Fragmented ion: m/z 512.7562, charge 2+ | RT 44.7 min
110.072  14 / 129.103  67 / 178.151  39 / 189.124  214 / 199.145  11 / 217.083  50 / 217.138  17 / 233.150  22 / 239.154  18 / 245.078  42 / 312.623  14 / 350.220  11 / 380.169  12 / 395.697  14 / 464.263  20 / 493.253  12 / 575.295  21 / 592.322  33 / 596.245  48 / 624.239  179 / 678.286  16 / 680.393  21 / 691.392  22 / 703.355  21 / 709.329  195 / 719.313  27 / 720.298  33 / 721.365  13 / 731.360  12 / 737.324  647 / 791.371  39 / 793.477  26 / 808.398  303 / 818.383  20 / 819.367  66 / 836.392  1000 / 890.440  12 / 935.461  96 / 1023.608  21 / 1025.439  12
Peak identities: y2 at 189.124, b2 at 245.078, b5 at 624.239, b5^2 at 312.623, b6 at 737.324, b7 at 836.392, b8 at 935.461, b6-H2O at 719.313, b6-NH3 at 720.298, b7-H2O at 818.383, b7-NH3 at 819.367, a2 at 217.083, a5 at 596.245, a6 at 709.329, a7 at 808.398, int(VV) at 199.145, int(HLV) at 350.220, int(QNH) at 380.169, int(NHLV) at 464.263, int(QNHL) at 493.253, H immonium at 110.072
Candidate: DEQNHLVVA (0.99)
Modified residues: none
Molecular formula: C43H69N13O16
Precursor error: -0.7 ppm
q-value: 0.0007
Source protein: Histone-binding protein RBBP7 (RBBP7, Q16576)
Residues: 73-81
Species: Homo sapiens
Stretches of unproven order: D1-E2, Q3-H5

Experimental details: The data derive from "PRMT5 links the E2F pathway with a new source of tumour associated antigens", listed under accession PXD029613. Biological source: Homo sapiens. The workflow contained no protease digestion step. Analysis was carried out on Orbitrap Fusion Lumos.